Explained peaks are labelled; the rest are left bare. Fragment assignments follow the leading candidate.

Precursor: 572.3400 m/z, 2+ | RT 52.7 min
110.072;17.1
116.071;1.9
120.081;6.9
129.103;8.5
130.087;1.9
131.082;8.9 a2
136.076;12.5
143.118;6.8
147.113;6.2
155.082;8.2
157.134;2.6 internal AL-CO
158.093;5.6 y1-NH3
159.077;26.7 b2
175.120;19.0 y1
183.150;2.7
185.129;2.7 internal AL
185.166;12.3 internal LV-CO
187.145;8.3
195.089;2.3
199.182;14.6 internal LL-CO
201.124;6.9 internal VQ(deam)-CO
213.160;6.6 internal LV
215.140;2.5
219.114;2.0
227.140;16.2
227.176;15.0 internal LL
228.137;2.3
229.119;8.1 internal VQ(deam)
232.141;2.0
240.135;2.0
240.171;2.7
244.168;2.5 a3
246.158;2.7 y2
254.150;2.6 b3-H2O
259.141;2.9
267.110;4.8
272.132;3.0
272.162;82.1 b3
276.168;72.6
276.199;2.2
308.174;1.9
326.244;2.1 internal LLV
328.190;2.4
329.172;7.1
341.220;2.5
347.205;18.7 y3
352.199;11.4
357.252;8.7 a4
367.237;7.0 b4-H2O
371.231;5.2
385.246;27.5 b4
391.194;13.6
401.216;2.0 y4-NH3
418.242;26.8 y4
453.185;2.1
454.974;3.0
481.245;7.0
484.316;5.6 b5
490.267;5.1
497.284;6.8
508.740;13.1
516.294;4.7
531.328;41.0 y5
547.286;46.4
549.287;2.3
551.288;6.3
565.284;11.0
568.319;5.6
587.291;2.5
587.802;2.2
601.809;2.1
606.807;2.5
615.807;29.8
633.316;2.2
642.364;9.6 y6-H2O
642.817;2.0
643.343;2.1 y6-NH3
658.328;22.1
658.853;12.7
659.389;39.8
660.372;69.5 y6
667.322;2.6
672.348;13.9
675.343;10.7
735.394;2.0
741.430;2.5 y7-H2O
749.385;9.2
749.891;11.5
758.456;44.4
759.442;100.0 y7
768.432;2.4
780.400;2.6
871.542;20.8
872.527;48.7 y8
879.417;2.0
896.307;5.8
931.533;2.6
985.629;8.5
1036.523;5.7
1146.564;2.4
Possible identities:
1. SALLVQ(deam)LATAR, very likely, 90%
Molecular formula: C50H90N14O16
Calculated monoisotopic mass: 1142.6659 Da
Bonds covered: 9 of 10
From protein: tRNA-splicing endonuclease subunit Sen34 (TSEN34, Q9BSV6)
Position in protein: 181-191
Organism: Homo sapiens
Order taken from the database: S1-A2

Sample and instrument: The analysed material came from Homo sapiens. Digestion of the proteins employed trypsin. The fragments were produced by HCD.